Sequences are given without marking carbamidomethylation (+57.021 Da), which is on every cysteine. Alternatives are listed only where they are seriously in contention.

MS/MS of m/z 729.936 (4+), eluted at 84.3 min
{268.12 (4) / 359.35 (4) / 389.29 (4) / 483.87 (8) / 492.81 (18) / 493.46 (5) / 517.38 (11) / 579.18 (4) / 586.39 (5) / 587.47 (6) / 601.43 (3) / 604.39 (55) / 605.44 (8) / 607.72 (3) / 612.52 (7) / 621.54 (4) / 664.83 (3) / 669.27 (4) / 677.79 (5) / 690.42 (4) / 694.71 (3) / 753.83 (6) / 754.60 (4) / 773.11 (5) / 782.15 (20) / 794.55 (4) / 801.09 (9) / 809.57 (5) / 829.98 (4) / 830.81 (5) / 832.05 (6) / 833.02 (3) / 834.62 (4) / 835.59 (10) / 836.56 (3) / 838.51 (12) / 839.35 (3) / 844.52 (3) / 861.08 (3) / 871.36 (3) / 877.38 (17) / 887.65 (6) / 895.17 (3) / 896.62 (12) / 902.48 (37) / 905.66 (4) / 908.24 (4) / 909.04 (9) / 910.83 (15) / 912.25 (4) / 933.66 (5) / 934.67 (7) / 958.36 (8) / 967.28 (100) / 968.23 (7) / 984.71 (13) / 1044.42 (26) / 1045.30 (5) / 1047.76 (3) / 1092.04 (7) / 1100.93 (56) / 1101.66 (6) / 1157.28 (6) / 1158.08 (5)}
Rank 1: IVTLETKLETLIGSIHALPGLISQTIR (confident)
Mods: none | Molecular formula: C132H230N34O39 | Calculated mass: 2915.7059 Da | Share of listed intensity explained: 68%
Assignments: y3 at 389.29 | y9++ at 492.81 | y4 at 517.38 | y5-H2O at 586.39 | y5 at 604.39 | y5 iso1 at 605.44 | y15++ at 782.15 | b23+++ at 801.09 | y16++ at 838.51 | b25+++ at 877.38 | y8 at 887.65 | y17++ at 895.17 | y25-H2O+++ or y25-NH3+++ at 896.62 | y25+++ at 902.48 | b17++ at 910.83 | b18++ at 967.28 | y9 at 984.71 | b20++ at 1044.42 | b21++ at 1100.93 | b22++ at 1157.28

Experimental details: Organisms in this study: Mus musculus and Rattus norvegicus. Conditions of this sample: material: brain membrane fraction; treatment: affinity purification with anti-NRX1-3; method: Orbitrap Elite, CID top10. The enzyme used for digestion was trypsin. Fragmentation used: CID. MS2 resolution: low (0.5 m/z tolerance).